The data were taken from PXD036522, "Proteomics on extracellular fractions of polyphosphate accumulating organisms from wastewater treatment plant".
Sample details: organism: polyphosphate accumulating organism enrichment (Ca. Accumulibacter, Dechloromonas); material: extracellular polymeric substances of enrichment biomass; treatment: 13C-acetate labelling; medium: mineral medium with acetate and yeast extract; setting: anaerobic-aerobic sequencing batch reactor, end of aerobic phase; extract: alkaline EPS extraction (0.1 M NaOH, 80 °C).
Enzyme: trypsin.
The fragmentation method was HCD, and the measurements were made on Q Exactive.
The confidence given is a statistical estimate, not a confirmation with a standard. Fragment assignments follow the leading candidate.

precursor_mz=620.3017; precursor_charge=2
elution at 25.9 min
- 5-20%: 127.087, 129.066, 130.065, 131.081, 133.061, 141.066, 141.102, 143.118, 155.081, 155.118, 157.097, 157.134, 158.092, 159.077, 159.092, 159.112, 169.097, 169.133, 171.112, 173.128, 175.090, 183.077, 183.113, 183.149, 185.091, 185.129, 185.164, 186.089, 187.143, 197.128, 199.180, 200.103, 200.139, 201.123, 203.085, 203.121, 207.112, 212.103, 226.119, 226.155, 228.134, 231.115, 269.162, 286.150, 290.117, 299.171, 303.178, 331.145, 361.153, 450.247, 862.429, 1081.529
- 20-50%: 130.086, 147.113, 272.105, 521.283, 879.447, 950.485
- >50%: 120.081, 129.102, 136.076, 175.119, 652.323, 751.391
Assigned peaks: 175.119: y1 +R; 303.178: y2 +Q; 450.247: y3 +F; 521.283: y4 +A; 652.323: y5 +M; 751.391: y6 +V; 879.447: y7 +Q; 950.485: y8 +A; 1081.529: y9 +M; 159.077: b2 +GT; 290.117: b3 +M; 361.153: b4 +A; 158.092: y1-NH3; 286.150: y2-NH3; 862.429: y7-NH3; 141.066: b2-H2O; 272.105: b3-H2O; 131.081: a2; 175.090: internal MA-CO; 200.103: internal AQ; 200.139: internal QV-CO; 203.085: internal MA; 203.121: internal VM-CO; 228.134: internal QV; 231.115: internal VM; 299.171: internal AQV; 331.145: internal MAQ; 120.081: imm. F
Interpretation: GTMAQVMAFQR
Match probability: 99%
Also possible: none
Molecular formula: C52H86N16O15S2; Error: -0.9 ppm; Matched intensity: 53%; Backbone bonds with an ion: 9 of 10; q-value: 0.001; Precursor neutral mass: 1238.589 Da; Order not fixed by the main ion series: G1-T2